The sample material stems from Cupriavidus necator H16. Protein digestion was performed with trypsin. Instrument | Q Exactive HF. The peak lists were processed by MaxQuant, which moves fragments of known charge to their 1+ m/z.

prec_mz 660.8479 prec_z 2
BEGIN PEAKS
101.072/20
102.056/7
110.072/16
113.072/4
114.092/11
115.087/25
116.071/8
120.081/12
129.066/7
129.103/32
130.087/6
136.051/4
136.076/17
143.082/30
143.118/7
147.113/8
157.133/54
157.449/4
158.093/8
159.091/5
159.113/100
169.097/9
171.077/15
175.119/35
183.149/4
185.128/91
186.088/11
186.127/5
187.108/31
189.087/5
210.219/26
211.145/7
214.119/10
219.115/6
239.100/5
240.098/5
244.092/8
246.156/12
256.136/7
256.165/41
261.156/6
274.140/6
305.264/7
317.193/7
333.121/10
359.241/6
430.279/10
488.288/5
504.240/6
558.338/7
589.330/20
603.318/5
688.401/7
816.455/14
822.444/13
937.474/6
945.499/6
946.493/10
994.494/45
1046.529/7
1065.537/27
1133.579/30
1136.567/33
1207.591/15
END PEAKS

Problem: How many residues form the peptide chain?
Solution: 13 amino acid residues.

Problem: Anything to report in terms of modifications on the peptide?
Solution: No modifications to list.

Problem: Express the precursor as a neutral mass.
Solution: A neutral mass of 1319.681 Da follows from (m/z − 1.00728) × 2.

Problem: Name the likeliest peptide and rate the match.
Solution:
#1 IAAAGDYTQLAAR | 99%

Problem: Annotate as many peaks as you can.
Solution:
immonium Q	101.072
internal-AA-CO	115.087
internal-AG	129.066
immonium Y	136.076
internal-AA	143.082
a2	157.133
y1-NH3	158.093
y1	175.119
b2	185.128
internal-AAA	214.119
internal-AGD	244.092
y2	246.156
b3	256.165
y3	317.193
y4	430.279
y5	558.338
y7	822.444
y8	937.474
y9	994.494
y10	1065.537
y11	1136.567

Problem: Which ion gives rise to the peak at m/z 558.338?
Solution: The peak at m/z 558.338 is the ion y5, which here means the last 5 residues (QLAAR), charge 1+.

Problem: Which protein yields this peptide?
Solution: Guanine deaminase (guaD, Q0KCW6), residues 47 to 59.